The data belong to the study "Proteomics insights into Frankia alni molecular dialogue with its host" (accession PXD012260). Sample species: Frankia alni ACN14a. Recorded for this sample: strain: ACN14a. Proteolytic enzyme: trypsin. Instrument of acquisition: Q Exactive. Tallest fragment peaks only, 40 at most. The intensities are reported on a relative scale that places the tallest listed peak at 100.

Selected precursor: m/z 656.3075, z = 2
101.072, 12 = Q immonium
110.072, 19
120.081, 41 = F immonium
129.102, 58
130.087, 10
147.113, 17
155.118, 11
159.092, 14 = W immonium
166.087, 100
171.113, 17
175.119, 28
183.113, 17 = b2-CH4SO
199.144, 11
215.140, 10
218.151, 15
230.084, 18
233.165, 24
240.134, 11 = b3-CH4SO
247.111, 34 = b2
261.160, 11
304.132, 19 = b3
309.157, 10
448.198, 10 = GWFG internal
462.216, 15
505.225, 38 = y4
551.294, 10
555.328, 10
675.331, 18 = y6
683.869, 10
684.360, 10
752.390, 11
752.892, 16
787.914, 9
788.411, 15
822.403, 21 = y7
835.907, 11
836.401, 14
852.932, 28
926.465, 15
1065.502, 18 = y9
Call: VM[Oxidation]GWFGIKQDD, 0.99
Molecular formula: C59H86N14O18S
Theoretical neutral mass: 1310.5965 Da
Mass error: +3.0 ppm
Intensity explained: 32%
Bond coverage: 5 of 10
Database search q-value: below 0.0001
Stretches of unproven order: V1-M2, G6-I7, K8-D11